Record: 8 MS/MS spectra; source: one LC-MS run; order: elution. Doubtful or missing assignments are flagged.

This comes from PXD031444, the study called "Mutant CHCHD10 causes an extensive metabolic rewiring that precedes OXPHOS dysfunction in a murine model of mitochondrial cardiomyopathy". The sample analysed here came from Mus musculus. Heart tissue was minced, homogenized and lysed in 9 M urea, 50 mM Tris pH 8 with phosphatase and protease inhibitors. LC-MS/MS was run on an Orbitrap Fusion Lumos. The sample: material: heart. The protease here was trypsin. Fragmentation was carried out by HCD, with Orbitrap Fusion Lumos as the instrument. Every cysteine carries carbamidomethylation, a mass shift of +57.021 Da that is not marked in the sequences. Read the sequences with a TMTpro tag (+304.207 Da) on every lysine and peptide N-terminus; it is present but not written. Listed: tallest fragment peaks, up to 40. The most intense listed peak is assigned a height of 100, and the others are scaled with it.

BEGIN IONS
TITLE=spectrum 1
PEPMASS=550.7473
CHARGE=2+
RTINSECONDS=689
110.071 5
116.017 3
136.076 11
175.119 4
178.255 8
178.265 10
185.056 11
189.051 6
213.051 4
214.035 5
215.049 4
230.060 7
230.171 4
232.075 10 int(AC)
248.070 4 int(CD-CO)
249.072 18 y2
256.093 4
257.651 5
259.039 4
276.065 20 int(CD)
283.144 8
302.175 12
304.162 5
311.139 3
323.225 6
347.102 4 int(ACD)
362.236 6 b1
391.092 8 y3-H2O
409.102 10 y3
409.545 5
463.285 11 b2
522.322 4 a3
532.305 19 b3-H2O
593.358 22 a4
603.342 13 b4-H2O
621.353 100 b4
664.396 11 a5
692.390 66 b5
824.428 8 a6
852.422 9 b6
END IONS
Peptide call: GTSAACDD
ID confidence: 99%
Close rivals: none in contention
Mods: only the fixed ones
Precursor error: +2.2 ppm
Share of listed intensity explained: 72%
Backbone bonds with an ion: 5 of 7

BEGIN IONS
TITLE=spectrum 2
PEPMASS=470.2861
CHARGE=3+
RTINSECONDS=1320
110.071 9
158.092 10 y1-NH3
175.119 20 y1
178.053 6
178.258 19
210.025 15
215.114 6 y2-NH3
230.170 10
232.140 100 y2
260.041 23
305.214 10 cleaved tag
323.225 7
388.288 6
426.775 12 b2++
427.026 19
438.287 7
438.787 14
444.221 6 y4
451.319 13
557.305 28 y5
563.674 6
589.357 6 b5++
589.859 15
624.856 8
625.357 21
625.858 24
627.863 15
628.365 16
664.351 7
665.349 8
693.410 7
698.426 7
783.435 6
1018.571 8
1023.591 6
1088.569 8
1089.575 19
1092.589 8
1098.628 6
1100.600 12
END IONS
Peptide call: KDLPDGR
ID confidence: 95%
Close rivals: none in contention
Mods: only the fixed ones
Precursor error: +2.4 ppm
Share of listed intensity explained: 36%
Backbone bonds with an ion: 4 of 6

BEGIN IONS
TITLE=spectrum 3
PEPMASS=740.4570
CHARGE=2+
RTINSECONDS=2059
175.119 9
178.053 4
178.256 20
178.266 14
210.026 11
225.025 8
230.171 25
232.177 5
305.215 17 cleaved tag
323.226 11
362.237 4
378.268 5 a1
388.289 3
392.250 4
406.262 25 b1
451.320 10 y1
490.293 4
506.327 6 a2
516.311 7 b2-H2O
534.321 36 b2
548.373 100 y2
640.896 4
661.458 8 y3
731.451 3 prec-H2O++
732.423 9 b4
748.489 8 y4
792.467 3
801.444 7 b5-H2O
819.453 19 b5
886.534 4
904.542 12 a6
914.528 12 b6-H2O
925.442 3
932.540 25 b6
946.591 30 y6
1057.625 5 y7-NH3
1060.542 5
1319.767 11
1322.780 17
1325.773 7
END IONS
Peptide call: TQPTSLPK
ID confidence: 99%
Close rivals: none in contention
Mods: only the fixed ones
Precursor error: +2.8 ppm
Share of listed intensity explained: 66%
Backbone bonds with an ion: 6 of 7

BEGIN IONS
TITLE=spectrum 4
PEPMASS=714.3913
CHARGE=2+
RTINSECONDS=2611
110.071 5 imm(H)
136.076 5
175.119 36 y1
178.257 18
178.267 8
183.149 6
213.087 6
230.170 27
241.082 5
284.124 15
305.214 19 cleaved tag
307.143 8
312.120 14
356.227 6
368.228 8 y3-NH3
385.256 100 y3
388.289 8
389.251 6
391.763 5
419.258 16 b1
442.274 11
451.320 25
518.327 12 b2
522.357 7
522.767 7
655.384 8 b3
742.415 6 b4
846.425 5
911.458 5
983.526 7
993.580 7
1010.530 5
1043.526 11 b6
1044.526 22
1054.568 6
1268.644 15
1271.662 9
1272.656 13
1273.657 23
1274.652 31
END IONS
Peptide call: NVHSWDPLR
ID confidence: 99%
Close rivals: none in contention
Mods: only the fixed ones
Precursor error: +2.7 ppm
Share of listed intensity explained: 40%
Backbone bonds with an ion: 6 of 8

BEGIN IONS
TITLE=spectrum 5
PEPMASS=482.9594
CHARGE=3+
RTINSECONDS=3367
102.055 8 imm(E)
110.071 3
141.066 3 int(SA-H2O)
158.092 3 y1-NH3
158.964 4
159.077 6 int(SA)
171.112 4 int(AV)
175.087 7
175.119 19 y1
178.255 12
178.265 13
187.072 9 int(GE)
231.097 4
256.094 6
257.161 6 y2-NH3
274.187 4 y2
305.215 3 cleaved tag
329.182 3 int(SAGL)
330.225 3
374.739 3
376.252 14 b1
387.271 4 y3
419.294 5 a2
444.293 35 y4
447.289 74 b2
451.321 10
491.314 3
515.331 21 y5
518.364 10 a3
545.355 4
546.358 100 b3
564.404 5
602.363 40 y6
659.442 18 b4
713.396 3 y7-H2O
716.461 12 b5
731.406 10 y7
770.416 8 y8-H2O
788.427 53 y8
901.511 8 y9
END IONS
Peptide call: AAVLGESAGLVR
ID confidence: 99%
Close rivals: none in contention
Mods: only the fixed ones
Precursor error: +2.6 ppm
Share of listed intensity explained: 86%
Backbone bonds with an ion: 11 of 11

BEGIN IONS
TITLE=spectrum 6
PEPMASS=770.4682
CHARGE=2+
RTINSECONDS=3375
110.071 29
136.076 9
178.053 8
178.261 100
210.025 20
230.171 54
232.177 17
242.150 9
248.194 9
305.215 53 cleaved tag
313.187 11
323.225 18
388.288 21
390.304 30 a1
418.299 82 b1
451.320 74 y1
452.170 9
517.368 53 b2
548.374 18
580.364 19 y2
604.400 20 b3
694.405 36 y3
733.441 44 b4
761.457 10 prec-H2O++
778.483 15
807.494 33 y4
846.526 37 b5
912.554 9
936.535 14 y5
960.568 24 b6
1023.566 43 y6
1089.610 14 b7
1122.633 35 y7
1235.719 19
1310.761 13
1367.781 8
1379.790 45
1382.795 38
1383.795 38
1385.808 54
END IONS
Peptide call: LVSELNEK
ID confidence: 99%
Close rivals: none in contention
Mods: only the fixed ones
Precursor error: +3.5 ppm
Share of listed intensity explained: 52%
Backbone bonds with an ion: 7 of 7

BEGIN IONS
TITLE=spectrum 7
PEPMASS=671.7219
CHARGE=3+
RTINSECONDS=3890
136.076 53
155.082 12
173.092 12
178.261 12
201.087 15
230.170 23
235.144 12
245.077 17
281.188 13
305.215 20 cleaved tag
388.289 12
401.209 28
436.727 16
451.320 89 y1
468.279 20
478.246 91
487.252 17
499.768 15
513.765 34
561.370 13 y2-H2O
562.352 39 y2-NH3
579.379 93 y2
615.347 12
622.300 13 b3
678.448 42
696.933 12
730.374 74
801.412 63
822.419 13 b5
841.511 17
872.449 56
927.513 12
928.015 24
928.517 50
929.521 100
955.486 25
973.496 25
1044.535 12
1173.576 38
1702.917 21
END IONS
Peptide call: DSDSILETLRQK
ID confidence: 45%
Close rivals: DSDSILETLQRK - 30%; something unlisted - 25%
The peaks leave doubt about the order of one residue pair.
Likely co-fragmented peptide: YFDAATAEYVQK [z=3] - 615.347 b2; 678.448 y3; 730.374 b3; 801.412 b4; 841.511 y4; 872.449 b5; 973.496 b6; 1044.535 b7; 1173.576 b8

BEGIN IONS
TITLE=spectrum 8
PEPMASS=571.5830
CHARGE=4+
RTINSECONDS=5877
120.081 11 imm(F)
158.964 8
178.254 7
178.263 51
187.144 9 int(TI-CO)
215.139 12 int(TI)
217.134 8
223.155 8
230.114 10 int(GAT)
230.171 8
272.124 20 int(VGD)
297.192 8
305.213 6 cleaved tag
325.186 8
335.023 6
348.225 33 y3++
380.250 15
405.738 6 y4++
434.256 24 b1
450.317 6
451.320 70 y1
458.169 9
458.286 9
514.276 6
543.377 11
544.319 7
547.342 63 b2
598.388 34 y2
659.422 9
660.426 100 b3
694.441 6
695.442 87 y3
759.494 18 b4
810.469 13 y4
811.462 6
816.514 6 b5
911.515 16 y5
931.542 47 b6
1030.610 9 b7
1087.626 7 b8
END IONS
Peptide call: EILVGDVGATITDPFK
ID confidence: 99%
Close rivals: none in contention
Mods: only the fixed ones
Precursor error: +0.4 ppm
Share of listed intensity explained: 76%
Backbone bonds with an ion: 13 of 15